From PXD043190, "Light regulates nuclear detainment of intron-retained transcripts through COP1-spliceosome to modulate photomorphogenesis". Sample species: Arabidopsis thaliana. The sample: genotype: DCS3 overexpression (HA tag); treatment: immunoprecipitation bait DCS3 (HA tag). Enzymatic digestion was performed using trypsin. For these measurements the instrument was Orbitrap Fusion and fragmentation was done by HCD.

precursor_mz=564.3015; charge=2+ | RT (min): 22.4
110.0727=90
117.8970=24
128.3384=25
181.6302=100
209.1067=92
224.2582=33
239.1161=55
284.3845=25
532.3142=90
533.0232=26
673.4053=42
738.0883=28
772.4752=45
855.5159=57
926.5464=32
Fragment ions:
110.0727	H immonium
209.1067	b2
673.4053	y7
772.4752	y8
926.5464	y10-CH4SO
Sequence: HAM[Oxidation]VASGALVR - fairly high, 90%
Molecular formula: C47H82N16O14S
Calculated monoisotopic mass: 1126.5917 Da
Bond coverage: 3 of 10
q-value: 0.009
Source protein: Gamma carbonic anhydrase 3, mitochondrial (GAMMACA3, Q94AU7)
Residues: 160-170
Protein's organism: Arabidopsis thaliana
Neutral mass: 1126.588 Da
Order not shown by the fragments: H1-A2, A5-R11